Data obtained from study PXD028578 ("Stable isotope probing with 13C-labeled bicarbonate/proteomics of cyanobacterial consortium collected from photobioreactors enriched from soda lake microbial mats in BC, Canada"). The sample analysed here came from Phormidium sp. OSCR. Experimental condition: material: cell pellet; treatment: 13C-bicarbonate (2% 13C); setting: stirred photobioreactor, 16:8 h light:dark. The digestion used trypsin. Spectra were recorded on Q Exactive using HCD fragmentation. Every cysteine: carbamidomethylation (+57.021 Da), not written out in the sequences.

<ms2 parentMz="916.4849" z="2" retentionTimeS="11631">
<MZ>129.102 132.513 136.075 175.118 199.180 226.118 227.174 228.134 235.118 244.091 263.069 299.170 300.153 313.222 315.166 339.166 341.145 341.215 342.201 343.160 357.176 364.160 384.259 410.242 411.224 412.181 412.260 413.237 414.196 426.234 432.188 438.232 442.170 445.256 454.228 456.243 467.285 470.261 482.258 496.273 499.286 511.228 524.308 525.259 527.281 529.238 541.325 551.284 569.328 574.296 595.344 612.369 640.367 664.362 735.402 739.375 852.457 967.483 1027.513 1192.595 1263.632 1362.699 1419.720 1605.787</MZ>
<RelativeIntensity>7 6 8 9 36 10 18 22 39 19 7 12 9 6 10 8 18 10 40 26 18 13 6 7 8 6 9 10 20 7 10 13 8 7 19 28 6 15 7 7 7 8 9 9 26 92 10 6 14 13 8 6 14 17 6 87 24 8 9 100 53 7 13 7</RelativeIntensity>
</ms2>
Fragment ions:
| m/z | ion |
|---|---|
| 199.180 | a2 |
| 226.118 | int. PQ |
| 227.174 | b2 |
| 228.134 | int. AGV |
| 235.118 | int. PH |
| 244.091 | int. QD |
| 299.170 | int. AGVA |
| 300.153 | int. LDA |
| 341.145 | int. PQD |
| 342.201 | b3 |
| 343.160 | int. DAGV |
| 357.176 | int. QDI |
| 364.160 | int. PHE |
| 412.181 | int. APQD |
| 413.237 | b4 |
| 432.188 | y3 |
| 445.256 | int. PLPH |
| 454.228 | int. PQDI |
| 470.261 | b5 |
| 511.228 | y4-H2O |
| 529.238 | y4 |
| 569.328 | b6 |
| 574.296 | int. PLPHE |
| 612.369 | a7 |
| 640.367 | b7 |
| 664.362 | int. PQDIPL |
| 739.375 | y6 |
| 852.457 | y7 |
| 967.483 | y8 |
| 1192.595 | y10 |
| 1263.632 | y11 |
| 1362.699 | y12 |
| 1419.720 | y13 |
| 1605.787 | y15 |
Candidates:
1. LLDAGVAPQDIPLPHEF, 0.99
Mods: none | Theoretical neutral mass: 1830.9516 Da | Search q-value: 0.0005 | Observed mass: 1830.955 Da | Peptide ends: one end was not made by the enzyme | Residues the ladder does not order: P8-Q9, P12-L13, H15-F17